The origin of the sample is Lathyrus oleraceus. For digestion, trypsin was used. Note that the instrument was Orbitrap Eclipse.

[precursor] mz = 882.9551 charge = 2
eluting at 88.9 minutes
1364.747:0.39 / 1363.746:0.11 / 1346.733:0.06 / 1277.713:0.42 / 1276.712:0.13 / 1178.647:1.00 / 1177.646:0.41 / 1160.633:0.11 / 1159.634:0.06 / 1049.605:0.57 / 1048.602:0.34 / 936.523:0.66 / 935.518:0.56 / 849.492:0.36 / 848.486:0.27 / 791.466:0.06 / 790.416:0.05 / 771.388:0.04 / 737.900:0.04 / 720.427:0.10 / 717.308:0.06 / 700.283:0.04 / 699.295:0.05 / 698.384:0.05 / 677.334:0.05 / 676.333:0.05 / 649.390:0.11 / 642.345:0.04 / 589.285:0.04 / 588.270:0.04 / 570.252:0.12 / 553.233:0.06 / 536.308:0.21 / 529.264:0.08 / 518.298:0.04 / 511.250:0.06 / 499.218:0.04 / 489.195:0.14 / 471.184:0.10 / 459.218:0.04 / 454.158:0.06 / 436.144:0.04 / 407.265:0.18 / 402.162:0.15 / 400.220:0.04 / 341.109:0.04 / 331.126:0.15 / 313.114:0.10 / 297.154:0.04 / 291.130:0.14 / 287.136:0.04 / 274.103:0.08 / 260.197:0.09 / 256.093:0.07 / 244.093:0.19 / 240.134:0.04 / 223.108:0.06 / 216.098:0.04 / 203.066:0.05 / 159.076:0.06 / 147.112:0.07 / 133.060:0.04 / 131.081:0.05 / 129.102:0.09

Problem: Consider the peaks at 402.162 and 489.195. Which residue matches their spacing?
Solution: The gap amounts to 87.033; the matching residue is serine (S) at residue mass 87.032.

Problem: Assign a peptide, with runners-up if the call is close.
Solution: ASDQSVELSGAAIEFLK 99%

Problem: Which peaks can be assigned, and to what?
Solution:
129.102,y1-H2O
131.081,a2
147.112,y1
159.076,b2
203.066,internal SD
216.098,internal QS
244.093,internal DQ
256.093,b3-H2O
260.197,y2
274.103,b3
287.136,internal SGAA
313.114,internal SDQ-H2O
331.126,internal SDQ
402.162,b4
407.265,y3
471.184,b5-H2O
489.195,b5
518.298,y4-H2O
536.308,y4
570.252,b6-H2O
649.390,y5
699.295,b7-H2O
700.283,b7-NH3
717.308,b7
720.427,y6
791.466,y7
848.486,y8
935.518,y9
936.523,y9 M+1
1048.602,y10
1159.634,y11-H2O
1177.646,y11
1276.712,y12
1363.746,y13

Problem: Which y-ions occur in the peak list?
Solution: y1, y2, y3, y4, y5, y6, y7, y8, y9, y10, y11, y12 and y13.

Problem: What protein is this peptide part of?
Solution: Mitochondrial Rho GTPase (KIW84_061693, A0A9D4W4X0, Pisum sativum), residues 303 to 319.